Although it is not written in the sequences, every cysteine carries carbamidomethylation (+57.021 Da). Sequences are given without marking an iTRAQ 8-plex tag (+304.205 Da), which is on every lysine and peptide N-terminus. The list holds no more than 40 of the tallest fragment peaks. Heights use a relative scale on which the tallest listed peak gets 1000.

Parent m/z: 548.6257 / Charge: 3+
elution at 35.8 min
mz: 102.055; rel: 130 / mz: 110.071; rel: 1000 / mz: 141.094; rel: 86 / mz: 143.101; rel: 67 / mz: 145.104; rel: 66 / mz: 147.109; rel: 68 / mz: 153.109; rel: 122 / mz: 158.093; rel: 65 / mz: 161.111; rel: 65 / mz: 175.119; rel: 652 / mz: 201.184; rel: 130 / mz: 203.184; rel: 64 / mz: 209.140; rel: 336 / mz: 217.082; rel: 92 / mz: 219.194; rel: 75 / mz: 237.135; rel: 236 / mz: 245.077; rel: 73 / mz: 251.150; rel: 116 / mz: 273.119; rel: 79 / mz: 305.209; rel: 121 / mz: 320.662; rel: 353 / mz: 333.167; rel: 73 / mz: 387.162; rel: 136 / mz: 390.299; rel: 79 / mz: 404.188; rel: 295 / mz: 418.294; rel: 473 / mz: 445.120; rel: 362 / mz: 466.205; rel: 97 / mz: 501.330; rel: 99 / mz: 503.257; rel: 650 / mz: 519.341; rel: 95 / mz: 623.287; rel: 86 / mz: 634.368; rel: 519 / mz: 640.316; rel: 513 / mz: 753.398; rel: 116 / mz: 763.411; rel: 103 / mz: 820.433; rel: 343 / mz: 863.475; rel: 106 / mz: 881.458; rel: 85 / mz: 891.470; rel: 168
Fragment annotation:
- y1, 175.12
- y3, 404.19
- y4, 503.26
- y5, 640.32
- y5^2, 320.66
- y6, 753.40
- y8, 881.46
- b1, 418.29
- b2, 519.34
- b3, 634.37
- b4, 763.41
- b5, 820.43
- b6, 891.47
- y1-17, 158.09
- y2-17, 273.12
- y3-17, 387.16
- y5-17, 623.29
- b2-18, 501.33
- a1, 390.30
- a6, 863.48
- internal-HV-28, 209.14
- internal-TD, 217.08
- internal-HV, 237.14
- internal-DE, 245.08
- internal-IH, 251.15
- internal-HVND, 466.21
- E immonium, 102.06
- H immonium, 110.07
- whole tag, 305.21
Leading candidate: LTDEGAIHVNDR
Estimated confidence: 99%
Other candidates: n/a
PTMs: only the fixed ones
Monoisotopic mass: 1642.8582 Da
Backbone bonds with an ion: 10 of 11
Protein match: SEC24 homolog B, COPII coat complex component (Sec24b, A0ABK0LR69)
Location: 1143-1154
Measured neutral mass: 1642.855 Da
Order not shown by the fragments: N10-D11

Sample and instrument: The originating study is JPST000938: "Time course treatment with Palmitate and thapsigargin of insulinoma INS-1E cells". Taxon: Rattus rattus. Sample conditions: material: INS-1E insulinoma cells; strain: INS-1E. Proteins were subjected to digestion with trypsin. Spectra were recorded on LTQ Orbitrap Velos using HCD fragmentation.